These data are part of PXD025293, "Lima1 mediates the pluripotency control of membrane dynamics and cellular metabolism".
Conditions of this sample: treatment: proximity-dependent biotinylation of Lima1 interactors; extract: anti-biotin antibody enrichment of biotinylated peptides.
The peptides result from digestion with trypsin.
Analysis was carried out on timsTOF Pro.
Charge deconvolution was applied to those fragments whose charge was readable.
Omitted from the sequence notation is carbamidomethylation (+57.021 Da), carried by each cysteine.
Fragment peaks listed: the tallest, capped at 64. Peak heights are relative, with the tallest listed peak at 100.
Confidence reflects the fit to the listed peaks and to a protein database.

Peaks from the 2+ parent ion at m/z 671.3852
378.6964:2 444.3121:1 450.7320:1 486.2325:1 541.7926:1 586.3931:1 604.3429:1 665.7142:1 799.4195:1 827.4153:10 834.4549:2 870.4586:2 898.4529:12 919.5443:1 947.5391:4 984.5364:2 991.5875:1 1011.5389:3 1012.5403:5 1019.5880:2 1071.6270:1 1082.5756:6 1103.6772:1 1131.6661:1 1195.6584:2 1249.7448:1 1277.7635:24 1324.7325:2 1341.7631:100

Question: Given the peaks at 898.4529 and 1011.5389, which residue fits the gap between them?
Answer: The peaks are 113.0860 apart, matching leucine or isoleucine (L/I) with residue mass 113.0841.

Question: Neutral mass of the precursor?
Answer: Mass (neutral) 1340.756 Da, computed as (m/z − 1.00728) × 2.

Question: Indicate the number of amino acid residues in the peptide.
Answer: 12 residues long.

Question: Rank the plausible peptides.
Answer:
1. NRPM[+15.9949]LQAAIALK (0.98)

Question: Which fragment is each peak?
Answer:
1341.7631 precursor
898.4529 b8
827.4153 b7
1082.5756 b10
947.5391 b9-CH4SO
1011.5389 b9
378.6964 b6^2+
1195.6584 b11
834.4549 b8-CH4SO
870.4586 a8
541.7926 b10^2+
799.4195 a7
444.3121 y4
1131.6661 b11-CH4SO
586.3931 y6
1071.6270 y10

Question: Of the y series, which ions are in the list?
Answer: y4, y6 and y10.

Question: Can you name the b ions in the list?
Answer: b6, b7, b8, b9, b10 and b11.

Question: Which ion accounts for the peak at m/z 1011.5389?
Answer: Identity of m/z 1011.5389: b9 - the first 9 residues (NRPMLQAAI), charge 1+.